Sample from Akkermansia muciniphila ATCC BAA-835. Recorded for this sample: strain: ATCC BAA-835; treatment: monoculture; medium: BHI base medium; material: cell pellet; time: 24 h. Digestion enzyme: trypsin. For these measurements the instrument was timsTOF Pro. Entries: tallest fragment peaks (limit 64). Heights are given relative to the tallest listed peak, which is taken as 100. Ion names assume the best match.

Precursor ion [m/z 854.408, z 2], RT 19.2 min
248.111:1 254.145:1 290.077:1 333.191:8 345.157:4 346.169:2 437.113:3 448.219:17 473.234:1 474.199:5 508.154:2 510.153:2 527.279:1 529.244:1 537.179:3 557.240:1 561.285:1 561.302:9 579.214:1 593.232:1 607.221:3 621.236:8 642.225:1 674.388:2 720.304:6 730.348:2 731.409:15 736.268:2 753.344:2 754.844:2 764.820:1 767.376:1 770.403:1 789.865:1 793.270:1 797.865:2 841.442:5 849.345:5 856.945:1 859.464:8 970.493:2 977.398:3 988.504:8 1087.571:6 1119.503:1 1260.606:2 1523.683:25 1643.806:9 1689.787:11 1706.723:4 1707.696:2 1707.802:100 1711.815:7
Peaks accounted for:
y2 +WK	333.191
y3 +D	448.219
y4 +I	561.302
y5 +L	674.388
y6 +G	731.409
y7 +Q	859.464
y8 +E	988.504
y9 +V	1087.571
y12 +C[Carbamidomethyl]EM[Oxidation]	1523.683
y13++ +A	797.865
b3 +IAC[Carbamidomethyl]	345.157
b4 +E	474.199
b5 +M[Oxidation]	621.236
b6 +V	720.304
b7 +E	849.345
b8 +Q	977.398
b11 +GLI	1260.606
y7-H2O	841.442
y8-H2O	970.493
y12-H2O++	753.344
b5-CH4SO	557.240
precursor	1707.802
int. C[Carbamidomethyl]EM[Oxidation]	437.113
int. AC[Carbamidomethyl]EM[Oxidation]	508.154
Putative peptide: IAC[Carbamidomethyl]EM[Oxidation]VEQGLIDWK (99%)
Molecular formula: C74H118N18O24S2
Backbone bonds with an ion: 12 of 13
Protein's organism: Akkermansia muciniphila
Order taken from the database: W13-K14